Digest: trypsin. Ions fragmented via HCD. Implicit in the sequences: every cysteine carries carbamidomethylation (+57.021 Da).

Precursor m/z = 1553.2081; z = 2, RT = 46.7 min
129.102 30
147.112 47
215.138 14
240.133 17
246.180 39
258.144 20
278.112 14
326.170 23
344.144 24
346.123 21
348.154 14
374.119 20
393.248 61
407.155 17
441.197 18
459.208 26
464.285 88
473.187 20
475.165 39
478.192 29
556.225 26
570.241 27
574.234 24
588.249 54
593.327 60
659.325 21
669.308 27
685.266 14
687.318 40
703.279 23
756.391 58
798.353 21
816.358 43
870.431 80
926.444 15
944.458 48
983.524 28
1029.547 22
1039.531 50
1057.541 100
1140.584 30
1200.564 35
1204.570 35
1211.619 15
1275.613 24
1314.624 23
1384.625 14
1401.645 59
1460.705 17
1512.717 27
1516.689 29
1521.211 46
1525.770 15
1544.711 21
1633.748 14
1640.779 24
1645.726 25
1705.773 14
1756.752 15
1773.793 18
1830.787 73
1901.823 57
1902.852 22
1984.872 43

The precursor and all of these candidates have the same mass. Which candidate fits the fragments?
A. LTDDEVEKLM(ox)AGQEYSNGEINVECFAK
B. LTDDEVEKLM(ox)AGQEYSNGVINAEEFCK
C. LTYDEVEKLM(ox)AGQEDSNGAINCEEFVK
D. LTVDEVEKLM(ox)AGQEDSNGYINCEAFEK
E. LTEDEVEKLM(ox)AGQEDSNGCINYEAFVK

LTEDEVEKLM(ox)AGQEDSNGCINYEAFVK, listed as E.

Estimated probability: 0.99
Ion assignments:
b(9)	1057.541
y(4)	464.285
y(7)	870.431
y(16)	1830.787
y(3)	393.248
y(5)	593.327
y(12)	1401.645
y(6)	756.391
y(17)	1901.823
b(5)	588.249
b(9)-H2O	1039.531
b(8)	944.458
y(1)	147.112
precursor-CH4SO++	1521.211
b(7)	816.358
y(18)-CH4SO	1984.872
b(6)	687.318
y(2)	246.180
int. TEDE	475.165
y(10)	1200.564
b(10)	1204.570
y(1)-H2O	129.102
y(13)	1516.689
int. NYEA	478.192
y(8)	983.524
b(5)-H2O	570.241
b(6)-H2O	669.308
b(4)	459.208
y(14)	1645.726
int. DEV	344.144
b(11)	1275.613
y(11)	1314.624
b(3)-H2O	326.170
a(9)	1029.547
precursor-NH3++	1544.711
a(6)	659.325
int. TED	346.123
b(7)-H2O	798.353
int. EK	258.144
int. EDE	374.119
int. EDEV	473.187
y(15)	1773.793
b(4)-H2O	441.197
b(13)	1460.705
int. NYE	407.155
int. EK-H2O	240.133
b(11)-CH4SO	1211.619
b(8)-H2O	926.444
y(15)-NH3	1756.752
y(12)-NH3	1384.625
b(2)	215.138
int. NY	278.112
int. EAF	348.154